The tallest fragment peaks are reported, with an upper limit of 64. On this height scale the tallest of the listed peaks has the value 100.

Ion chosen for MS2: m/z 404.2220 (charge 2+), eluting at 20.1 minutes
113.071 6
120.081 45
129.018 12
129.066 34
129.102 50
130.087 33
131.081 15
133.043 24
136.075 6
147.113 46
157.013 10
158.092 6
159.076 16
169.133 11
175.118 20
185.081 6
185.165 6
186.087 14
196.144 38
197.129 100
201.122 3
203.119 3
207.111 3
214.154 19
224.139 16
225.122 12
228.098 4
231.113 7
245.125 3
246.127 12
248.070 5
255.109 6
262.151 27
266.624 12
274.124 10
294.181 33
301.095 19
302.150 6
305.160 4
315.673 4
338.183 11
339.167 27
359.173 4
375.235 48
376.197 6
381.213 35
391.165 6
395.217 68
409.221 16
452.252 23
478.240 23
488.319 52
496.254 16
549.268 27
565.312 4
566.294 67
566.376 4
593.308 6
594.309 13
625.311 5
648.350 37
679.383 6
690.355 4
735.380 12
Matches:
- QINASFK 99%
Chemical formula: C36H58N10O11; Backbone bonds with an ion: 6 of 6; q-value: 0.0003; Source protein: Carbonic anhydrase (CA2, A0A8C0MM32); Protein positions: 292-298; Taxon: Canis lupus; Observed mass: 806.429 Da
Peak annotations: parent-H2O++ 395.217; y5 566.294; y1-H2O 129.102; y1 147.113; F immonium 120.081; y3 381.213; y1-NH3 130.087; y2 294.181; b3-NH3 339.167; y5-NH3 549.268; y4 452.252; a2 214.154; b4-H2O 409.221; b5-H2O 496.254; b2-H2O 224.139; int(AS) 159.076; int(AS-CO) 131.081; int(NA) 186.087; b2-NH3 225.122; b3-H2O 338.183; int(NA-CO) 158.092; y6 679.383

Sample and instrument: Organism of origin: Canis lupus familiaris. The sample: strain: MDCK; material: small extracellular vesicles (100,000 g pellet) from conditioned medium; medium: culture medium without fetal bovine serum. Digestion protease: trypsin. Analysis was carried out on Q Exactive.